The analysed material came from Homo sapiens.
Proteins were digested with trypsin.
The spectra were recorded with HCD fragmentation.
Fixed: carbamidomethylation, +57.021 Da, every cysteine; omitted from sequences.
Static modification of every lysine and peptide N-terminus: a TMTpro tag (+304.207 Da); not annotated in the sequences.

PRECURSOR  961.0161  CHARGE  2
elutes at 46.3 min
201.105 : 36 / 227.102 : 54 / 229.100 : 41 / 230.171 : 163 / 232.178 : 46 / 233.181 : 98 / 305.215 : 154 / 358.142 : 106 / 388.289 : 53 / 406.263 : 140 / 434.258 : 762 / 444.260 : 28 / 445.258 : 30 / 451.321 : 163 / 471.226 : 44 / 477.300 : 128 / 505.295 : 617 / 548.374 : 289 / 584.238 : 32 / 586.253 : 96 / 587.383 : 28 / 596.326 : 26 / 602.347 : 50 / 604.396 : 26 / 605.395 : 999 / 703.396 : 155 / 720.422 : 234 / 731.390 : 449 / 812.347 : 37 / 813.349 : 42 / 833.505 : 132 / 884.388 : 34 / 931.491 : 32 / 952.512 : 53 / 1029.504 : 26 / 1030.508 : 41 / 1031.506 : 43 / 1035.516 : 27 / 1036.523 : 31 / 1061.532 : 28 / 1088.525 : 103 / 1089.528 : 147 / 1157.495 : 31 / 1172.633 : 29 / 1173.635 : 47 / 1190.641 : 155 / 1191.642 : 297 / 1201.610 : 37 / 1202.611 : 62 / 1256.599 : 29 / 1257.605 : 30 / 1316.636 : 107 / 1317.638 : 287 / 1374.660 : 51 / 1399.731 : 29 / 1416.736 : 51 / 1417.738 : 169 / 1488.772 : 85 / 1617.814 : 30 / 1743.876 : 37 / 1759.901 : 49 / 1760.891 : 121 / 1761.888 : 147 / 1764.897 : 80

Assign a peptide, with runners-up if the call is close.
EAPEPMELDGPK, probability 0.99

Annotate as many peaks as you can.
| m/z | ion |
|---|---|
| 201.105 | int PM-CO |
| 227.102 | int PE |
| 229.100 | int PM |
| 305.215 | cleaved tag |
| 358.142 | int EPM |
| 406.263 | a1+ |
| 434.258 | b1+ |
| 451.321 | y1+ |
| 471.226 | int PMEL |
| 477.300 | a2+ |
| 505.295 | b2+ |
| 548.374 | y2+ |
| 584.238 | int PEPME |
| 586.253 | int PMELD |
| 587.383 | y3-H2O+ |
| 602.347 | b3+ |
| 605.395 | y3+ |
| 703.396 | y4-NH3+ |
| 720.422 | y4+ |
| 731.390 | b4+ |
| 833.505 | y5+ |
| 952.512 | prec-NH3++ |
| 1088.525 | b7+ |
| 1172.633 | y8-H2O+ |
| 1190.641 | y8+ |
| 1201.610 | b8+ |
| 1316.636 | b9+ |
| 1416.736 | y10+ |

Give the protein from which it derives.
Signal transducer and activator of transcription 1-alpha/beta (STAT1, P42224), residues 686 to 697.

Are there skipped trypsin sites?
No missed sites.